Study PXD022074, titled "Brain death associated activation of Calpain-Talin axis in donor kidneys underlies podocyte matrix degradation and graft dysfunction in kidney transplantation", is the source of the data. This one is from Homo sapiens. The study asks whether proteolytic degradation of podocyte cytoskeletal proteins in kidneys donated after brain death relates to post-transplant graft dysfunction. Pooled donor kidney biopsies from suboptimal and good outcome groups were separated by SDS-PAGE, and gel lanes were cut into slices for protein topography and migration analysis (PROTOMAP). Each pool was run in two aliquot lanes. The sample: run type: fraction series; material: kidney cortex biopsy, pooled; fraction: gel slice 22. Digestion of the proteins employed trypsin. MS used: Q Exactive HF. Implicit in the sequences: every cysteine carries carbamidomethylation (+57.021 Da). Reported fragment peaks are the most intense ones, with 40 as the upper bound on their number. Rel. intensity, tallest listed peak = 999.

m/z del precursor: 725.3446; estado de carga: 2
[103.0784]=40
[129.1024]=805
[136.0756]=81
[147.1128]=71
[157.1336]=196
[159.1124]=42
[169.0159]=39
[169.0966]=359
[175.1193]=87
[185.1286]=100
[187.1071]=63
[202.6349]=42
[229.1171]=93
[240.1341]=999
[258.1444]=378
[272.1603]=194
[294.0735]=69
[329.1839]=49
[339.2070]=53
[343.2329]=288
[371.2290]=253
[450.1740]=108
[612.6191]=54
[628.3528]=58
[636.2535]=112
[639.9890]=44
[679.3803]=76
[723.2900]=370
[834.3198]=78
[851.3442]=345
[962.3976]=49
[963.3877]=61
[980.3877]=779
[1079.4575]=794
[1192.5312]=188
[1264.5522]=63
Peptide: VSAIVEQSWRDC [high]
Modified residues: only the fixed ones | Elemental formula: C61H96N18O21S | Monoisotopic mass: 1448.6718 Da | Cleavages seen: 9 of 11 | From protein: Ubiquitin-conjugating enzyme E2 A (UBE2A, P49459) | Location: 141-152 | Protein's organism: Homo sapiens
Ions assigned: 157.1336 is int. AI-CO | 159.1124 is a2 | 169.0966 is b2-H2O | 185.1286 is int. AI | 187.1071 is b2 | 229.1171 is int. VE | 240.1341 is b3-H2O | 258.1444 is b3 | 272.1603 is int. SAI | 294.0735 is y2 | 343.2329 is a4 | 371.2290 is b4 | 450.1740 is y3 | 636.2535 is y4 | 723.2900 is y5 | 834.3198 is y6-NH3 | 851.3442 is y6 | 980.3877 is y7 | 1079.4575 is y8 | 1192.5312 is y9